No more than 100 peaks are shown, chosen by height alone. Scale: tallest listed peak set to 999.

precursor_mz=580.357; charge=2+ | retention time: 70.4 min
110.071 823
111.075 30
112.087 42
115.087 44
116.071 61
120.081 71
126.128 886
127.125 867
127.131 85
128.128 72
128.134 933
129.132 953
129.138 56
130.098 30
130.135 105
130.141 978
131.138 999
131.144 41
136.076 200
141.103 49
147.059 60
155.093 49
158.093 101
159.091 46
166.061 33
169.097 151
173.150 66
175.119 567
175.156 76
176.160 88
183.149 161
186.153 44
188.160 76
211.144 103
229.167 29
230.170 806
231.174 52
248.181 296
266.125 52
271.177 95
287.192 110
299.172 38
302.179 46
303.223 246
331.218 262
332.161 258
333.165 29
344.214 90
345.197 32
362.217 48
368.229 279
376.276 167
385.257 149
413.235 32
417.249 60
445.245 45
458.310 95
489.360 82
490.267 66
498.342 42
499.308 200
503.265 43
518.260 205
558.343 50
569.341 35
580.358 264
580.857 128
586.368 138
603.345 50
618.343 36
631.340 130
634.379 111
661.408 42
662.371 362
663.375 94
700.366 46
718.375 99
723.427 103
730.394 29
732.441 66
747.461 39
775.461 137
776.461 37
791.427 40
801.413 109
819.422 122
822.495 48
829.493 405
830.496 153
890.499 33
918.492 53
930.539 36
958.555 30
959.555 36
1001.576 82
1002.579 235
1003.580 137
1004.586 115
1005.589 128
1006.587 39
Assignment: [TMT6plex]-TPAYIPIR (prob. 0.99)
PTMs: a TMT 6/10/11-plex tag on the N-terminus
Molecular formula: C52[13C]4H91N12[15N]O13
Calculated mass: 1158.6964 Da
Share of listed intensity explained: 67%
Bonds covered: 6 of 7
Protein: Procollagen galactosyltransferase 1 (COLGALT1, Q8NBJ5)
Location: 214-221
Observed mass: 1158.699 Da
Order not shown by the fragments: P6-I7
Matched peaks: reporter ion 131.138, reporter ion 130.141, reporter ion 129.132, reporter ion 128.134, reporter ion 126.128, reporter ion 127.125, whole tag 230.170, y1 175.119, y7 829.493, b4 662.371, y3-NH3 368.229, precursor++ 580.358, b1 331.218, int PAY 332.161, a1 303.223, imm Y 136.076, b3 499.308, y7 isotope 830.496, y3 385.257, b5 775.461, precursor++ isotope 580.857, a4 634.379, reporter ion 130.135, y1-NH3 158.093, y2-NH3 271.177, b4 isotope 663.375, reporter ion 127.131, reporter ion 128.128, y6 732.441, reporter ion 129.138, whole tag isotope 231.174, int PAYI 445.245, y4 498.342, imm R-NH3 112.087, y5 661.408, reporter ion 131.144, a5 747.461, b5 isotope 776.461, int PAY isotope 333.165

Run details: The sample material stems from Homo sapiens. Recorded for this sample: strain: HUDEP2; material: cells; mixed conditions: wild type and HBB knockout. The proteins had been digested by trypsin. Instrument used: LTQ Orbitrap. Fragmentation used: HCD.